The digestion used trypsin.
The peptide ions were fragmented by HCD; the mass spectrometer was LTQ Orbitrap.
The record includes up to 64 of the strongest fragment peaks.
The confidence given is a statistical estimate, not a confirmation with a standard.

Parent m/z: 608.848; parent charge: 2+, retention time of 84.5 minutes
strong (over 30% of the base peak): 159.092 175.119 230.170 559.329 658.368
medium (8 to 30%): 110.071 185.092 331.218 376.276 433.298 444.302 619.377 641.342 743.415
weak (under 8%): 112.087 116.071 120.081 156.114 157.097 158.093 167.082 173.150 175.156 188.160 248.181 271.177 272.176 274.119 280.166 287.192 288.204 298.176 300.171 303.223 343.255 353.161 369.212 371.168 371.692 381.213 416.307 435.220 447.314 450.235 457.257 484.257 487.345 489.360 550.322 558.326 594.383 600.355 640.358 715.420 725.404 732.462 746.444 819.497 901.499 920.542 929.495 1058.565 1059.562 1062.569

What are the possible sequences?
[+229.1629]-TLDPSWLR
Confidence: high, 99%

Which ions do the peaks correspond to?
[(112.087, "Imm-R-NH3"), (157.097, "int(PS-CO)"), (158.093, "y1-NH3+"), (159.092, "Imm-W"), (167.082, "int(PS-H2O)"), (175.119, "y1+"), (185.092, "int(PS)"), (230.170, "tag ion"), (271.177, "y2-NH3+"), (272.176, "int(WL-CO)"), (274.119, "int(SW)"), (288.204, "y2+"), (300.171, "int(WL)"), (303.223, "a1+"), (331.218, "b1+"), (416.307, "a2+"), (444.302, "b2+"), (457.257, "y3-NH3+"), (484.257, "int(PSWL)"), (559.329, "b3+"), (640.358, "y5-H2O+"), (641.342, "y5-NH3+"), (658.368, "y5+"), (715.420, "a5+"), (725.404, "b5-H2O+"), (743.415, "b5+"), (901.499, "a6+"), (929.495, "b6+")]

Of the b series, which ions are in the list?
b1, b2, b3, b5 and b6.